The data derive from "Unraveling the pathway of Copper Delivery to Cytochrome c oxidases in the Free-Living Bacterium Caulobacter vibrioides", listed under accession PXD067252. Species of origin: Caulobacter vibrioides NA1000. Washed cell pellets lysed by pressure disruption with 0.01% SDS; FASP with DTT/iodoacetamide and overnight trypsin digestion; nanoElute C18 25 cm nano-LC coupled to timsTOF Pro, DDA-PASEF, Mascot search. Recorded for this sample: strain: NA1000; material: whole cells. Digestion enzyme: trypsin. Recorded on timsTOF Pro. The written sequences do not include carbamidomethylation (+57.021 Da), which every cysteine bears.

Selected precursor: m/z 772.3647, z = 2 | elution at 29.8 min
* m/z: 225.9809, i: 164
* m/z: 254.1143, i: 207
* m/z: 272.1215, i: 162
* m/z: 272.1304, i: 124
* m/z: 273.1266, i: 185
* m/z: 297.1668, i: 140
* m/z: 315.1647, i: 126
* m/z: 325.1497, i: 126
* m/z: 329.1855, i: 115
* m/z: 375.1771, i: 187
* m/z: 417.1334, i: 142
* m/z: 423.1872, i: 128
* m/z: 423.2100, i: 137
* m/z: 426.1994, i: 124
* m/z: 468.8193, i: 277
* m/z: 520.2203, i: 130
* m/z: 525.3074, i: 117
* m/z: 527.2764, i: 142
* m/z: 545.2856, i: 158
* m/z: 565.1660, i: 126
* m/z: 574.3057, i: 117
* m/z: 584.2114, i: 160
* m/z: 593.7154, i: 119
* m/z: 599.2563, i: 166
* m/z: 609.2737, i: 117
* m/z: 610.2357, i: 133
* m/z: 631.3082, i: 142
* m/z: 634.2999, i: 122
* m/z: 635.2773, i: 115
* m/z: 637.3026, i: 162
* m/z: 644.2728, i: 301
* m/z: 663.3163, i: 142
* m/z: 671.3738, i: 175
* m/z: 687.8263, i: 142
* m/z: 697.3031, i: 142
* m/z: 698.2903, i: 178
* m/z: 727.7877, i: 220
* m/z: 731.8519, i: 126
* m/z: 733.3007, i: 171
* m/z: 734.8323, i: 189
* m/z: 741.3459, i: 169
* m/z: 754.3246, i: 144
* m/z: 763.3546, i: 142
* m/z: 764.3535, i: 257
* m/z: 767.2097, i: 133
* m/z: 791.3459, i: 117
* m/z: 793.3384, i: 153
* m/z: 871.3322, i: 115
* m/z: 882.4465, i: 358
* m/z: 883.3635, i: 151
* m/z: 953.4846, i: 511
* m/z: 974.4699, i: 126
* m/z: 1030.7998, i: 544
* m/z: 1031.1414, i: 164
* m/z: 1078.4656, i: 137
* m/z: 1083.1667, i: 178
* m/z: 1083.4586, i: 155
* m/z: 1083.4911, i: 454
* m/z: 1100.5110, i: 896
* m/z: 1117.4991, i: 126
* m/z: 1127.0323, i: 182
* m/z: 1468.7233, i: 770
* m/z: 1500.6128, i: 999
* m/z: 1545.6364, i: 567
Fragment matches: y10 at 1100.5110, y9 at 953.4846, y10-NH3 at 1083.4911, y8 at 882.4465, b7-H2O at 644.2728, b3-H2O at 254.1143, y7-CH4SO at 671.3738, b3 at 272.1215, y13-H2O++ at 663.3163, precursor-H2O++ at 763.3546, internal-AAAT at 315.1647, b4-H2O at 325.1497, b5-H2O at 426.1994, b8-H2O at 791.3459
Top hit: EAAATM[+15.9949]AFGM[+15.9949]EALAK [90%]
Theoretical neutral mass: 1542.7058 Da; Matched intensity: 28%; Species: Caulobacter vibrioides; Residues whose order the peaks leave open: E1-A3, A4-T5, F8-K15